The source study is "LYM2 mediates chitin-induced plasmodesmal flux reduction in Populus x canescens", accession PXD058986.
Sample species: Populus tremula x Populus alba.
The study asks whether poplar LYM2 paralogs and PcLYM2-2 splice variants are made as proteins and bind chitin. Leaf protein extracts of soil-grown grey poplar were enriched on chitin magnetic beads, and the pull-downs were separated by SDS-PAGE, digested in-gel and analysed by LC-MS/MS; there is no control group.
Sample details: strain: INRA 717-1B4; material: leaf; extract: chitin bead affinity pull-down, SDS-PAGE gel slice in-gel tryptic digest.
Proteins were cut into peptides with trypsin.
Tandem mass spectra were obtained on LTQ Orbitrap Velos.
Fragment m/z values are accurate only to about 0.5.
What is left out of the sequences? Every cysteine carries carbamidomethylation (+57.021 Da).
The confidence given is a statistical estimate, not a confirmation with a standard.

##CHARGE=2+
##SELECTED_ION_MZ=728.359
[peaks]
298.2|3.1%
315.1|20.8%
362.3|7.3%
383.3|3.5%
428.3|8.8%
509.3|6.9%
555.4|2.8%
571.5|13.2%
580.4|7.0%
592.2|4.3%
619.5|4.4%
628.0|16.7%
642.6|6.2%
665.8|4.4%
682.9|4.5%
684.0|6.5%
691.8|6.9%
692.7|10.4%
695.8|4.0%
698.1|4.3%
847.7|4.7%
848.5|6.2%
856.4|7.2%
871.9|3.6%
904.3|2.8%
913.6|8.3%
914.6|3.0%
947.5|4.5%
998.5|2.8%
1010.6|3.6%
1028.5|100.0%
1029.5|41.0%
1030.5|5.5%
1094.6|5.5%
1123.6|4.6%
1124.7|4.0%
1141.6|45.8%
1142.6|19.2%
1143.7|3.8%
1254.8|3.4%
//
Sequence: SNIIN[Deamidated]GEFAFSQK - very high, 98%
Molecular formula: C65H98N16O22; Monoisotopic mass: 1454.7042 Da; Bond coverage: 8 of 12; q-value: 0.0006; Measured neutral mass: 1454.703 Da; Order not fixed by the main ion series: S1-N2, E7-F8, S11-K13
Interpreted peaks:
298.2,b3-NH3
315.1,b3
362.3,y3
428.3,b4
509.3,y4
571.5,y10(2+)
580.4,y5
628.0,y11(2+)
848.5,a8
856.4,y7
913.6,y8
914.6,y8 13C
947.5,b9
1010.6,y9-H2O
1028.5,y9
1029.5,y9 13C
1094.6,b10
1123.6,y10-H2O
1124.7,y10-H2O 13C
1141.6,y10
1142.6,y10 13C
1254.8,y11